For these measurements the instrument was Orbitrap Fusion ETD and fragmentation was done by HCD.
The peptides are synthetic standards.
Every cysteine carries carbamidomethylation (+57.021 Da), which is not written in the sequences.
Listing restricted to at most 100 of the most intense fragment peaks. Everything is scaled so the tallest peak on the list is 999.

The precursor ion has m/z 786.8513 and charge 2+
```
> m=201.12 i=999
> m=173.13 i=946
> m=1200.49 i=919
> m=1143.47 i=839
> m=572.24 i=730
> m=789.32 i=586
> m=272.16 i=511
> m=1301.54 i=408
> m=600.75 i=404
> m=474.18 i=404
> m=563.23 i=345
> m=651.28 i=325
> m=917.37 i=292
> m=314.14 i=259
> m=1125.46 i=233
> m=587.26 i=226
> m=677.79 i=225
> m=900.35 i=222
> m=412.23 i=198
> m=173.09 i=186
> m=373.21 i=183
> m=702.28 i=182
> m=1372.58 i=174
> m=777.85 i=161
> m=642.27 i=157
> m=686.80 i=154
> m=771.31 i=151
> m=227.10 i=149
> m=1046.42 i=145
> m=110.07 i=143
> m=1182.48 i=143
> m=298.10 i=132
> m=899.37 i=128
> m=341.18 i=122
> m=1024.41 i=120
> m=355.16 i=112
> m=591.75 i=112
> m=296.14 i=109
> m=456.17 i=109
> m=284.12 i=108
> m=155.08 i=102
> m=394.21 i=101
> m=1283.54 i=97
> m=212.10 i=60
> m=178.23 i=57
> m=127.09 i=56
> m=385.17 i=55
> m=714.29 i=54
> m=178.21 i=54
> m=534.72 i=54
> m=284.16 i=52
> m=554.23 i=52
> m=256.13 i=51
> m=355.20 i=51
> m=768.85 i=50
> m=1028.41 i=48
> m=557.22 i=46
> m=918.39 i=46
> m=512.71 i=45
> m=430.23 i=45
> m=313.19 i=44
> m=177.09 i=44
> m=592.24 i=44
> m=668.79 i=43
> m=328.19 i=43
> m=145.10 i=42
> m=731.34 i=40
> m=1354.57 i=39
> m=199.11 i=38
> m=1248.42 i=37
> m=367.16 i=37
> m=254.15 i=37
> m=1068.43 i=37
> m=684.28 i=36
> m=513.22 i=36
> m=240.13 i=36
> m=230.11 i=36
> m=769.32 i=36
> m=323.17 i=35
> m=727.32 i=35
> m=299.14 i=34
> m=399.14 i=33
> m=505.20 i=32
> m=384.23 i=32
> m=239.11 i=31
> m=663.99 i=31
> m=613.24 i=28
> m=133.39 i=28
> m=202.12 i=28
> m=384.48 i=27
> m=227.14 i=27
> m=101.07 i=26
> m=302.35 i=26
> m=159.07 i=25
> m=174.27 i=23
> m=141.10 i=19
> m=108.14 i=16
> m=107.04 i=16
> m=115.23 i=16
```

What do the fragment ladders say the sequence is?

Since the precursor at m/z 786.8513 has charge 2+, its neutral mass is 1571.688 Da.

Beginning at water plus a proton (19.018), read the y ions from the C-terminus:
y2 177.09: +158.07 = a gap that fits A + S, or G + T (order open)
y3 314.14: +137.05 = H
y4 474.18: +160.04 = C(+57.02)
y5 587.26: +113.08 = L/I
y6 702.28: +115.02 = D
y7 789.32: +87.04 = S
y8 917.37: +128.05 = Q
y9 1046.42: +129.05 = E
y10 1143.47: +97.05 = P
y11 1200.49: +57.02 = G
y12 1301.54: +101.05 = T
y13 1372.58: +71.04 = A
Step from the final y ion to the whole peptide (MH+): 200.12 = a gap that fits L/I + S, or T + V (order open)

b series read N-terminus first; origin at a proton (1.007):
b2 201.12: +200.11 = a gap that fits L/I + S, or T + V (order open)
b3 272.16: +71.04 = A
b4 373.21: +101.05 = T
b5 430.23: +57.02 = G

Partial sequence: [gap 200.11]ATGPEQSDLCH[gap 158.07]. I and L are not distinguished.

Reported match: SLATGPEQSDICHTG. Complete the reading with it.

SL accounts for the 200.11 gap (calc. 200.116).
TG accounts for the 158.07 gap (calc. 158.069).
Its calculated mass is 1571.689 Da, and the precursor gives 1571.688.

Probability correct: 0.99
What each peak is: 101.07 (immonium Q), 110.07 (immonium H), 127.09 (internal GP-28), 145.10 (internal AT-28), 155.08 (internal GP), 159.07 (y2-18), 173.09 (internal AT), 173.13 (a2), 177.09 (y2), 199.11 (internal PE-28), 201.12 (b2), 202.12 (b2 isotope), 212.10 (internal ATG-18), 227.10 (internal PE), 230.11 (internal ATG), 239.11 (internal HT), 254.15 (b3-18), 256.13 (internal TGP), 272.16 (b3), 284.12 (internal GPE), 296.14 (y3-18), 298.10 (internal CH), 314.14 (y3), 355.16 (internal PEQ), 355.20 (b4-18), 373.21 (b4), 385.17 (internal TGPE), 399.14 (internal CHT), 430.23 (b5), 456.17 (y4-18), 474.18 (y4), 557.22 (internal PEQSD), 563.23 (y10-18^2+), 572.24 (y10^2+), 587.26 (y5), 591.75 (y11-18^2+), 592.24 (y11-17^2+), 600.75 (y11^2+), 642.27 (y12-18^2+), 651.28 (y12^2+), 677.79 (y13-18^2+), 684.28 (y6-18), 686.80 (y13^2+), 702.28 (y6), 771.31 (y7-18), 777.85 (precursor-18^2+), 789.32 (y7), 899.37 (y8-18), 900.35 (y8-17), 917.37 (y8), 918.39 (y8 isotope), 1028.41 (y9-18), 1046.42 (y9), 1125.46 (y10-18), 1143.47 (y10), 1182.48 (y11-18), 1200.49 (y11), 1283.54 (y12-18), 1301.54 (y12), 1354.57 (y13-18), 1372.58 (y13)